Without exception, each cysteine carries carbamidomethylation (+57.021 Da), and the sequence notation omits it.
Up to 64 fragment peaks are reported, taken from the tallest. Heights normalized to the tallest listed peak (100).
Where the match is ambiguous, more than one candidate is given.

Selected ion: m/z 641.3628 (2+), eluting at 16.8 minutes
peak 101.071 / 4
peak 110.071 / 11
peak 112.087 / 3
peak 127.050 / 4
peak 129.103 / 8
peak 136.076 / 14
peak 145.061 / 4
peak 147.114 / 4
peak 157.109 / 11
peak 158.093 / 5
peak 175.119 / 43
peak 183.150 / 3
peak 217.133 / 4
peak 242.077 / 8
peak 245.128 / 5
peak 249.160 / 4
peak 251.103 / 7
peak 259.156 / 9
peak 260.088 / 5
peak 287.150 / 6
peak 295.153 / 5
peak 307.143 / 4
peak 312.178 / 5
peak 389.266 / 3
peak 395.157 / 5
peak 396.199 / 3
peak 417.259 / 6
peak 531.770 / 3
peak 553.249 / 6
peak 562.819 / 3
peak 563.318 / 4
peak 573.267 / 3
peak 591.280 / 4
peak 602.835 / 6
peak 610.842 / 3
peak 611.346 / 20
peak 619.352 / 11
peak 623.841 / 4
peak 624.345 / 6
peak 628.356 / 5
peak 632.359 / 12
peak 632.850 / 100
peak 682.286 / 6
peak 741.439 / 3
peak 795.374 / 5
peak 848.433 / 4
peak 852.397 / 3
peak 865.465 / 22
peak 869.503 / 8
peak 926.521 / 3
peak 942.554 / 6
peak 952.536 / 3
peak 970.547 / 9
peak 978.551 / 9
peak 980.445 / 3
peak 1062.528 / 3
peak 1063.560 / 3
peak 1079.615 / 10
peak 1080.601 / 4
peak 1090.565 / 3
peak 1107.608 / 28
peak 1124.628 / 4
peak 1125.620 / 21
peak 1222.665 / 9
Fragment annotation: y1 +R 175.119, y2 +H 312.178, y7 865.465, y8 +L 978.551, y9 +F 1125.620, y9 2+ 563.318, b3 +RFL 417.259, b5 +PN 628.356, b6 +L 741.439, b7 +Q 869.503, b8 +T 970.547, b9 +H 1107.608, y1-H2O 157.109, y1-NH3 158.093, y2-NH3 295.153, y3-NH3 396.199, y7-NH3 848.433, b2-NH3 287.150, b8-H2O 952.536, a3 389.266, a8 942.554, a9 1079.615, precursor-H2O 2+ 632.359, precursor-NH3 2+ 632.850, Q immonium 101.071, H immonium 110.071, R-NH3 immonium 112.087
Assignment: RFLPNLQTHR (high)
Calculated monoisotopic mass: 1280.7102 Da; Mass error: +0.7 ppm; Bond coverage: 8 of 9; Protein match: Large ribosomal subunit protein bL28 (rpmB, Q9KVC8); Position in protein: 28-37; Neutral mass: 1280.711 Da

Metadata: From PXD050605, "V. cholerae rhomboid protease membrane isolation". This sample is of Vibrio cholerae O1 biovar El Tor str. N16961 origin. Membrane fractions of Vibrio cholerae wild type, a glpG deletion mutant and an rssP insertion mutant were compared by label-free proteomics. The aim was to find proteins that need the rhomboid proteases GlpG or RssP for membrane localization. Sample conditions: strain: N16961; material: membrane fraction; fraction: gel band 10. Digestion was done with trypsin. Note that the instrument was Orbitrap Fusion Lumos.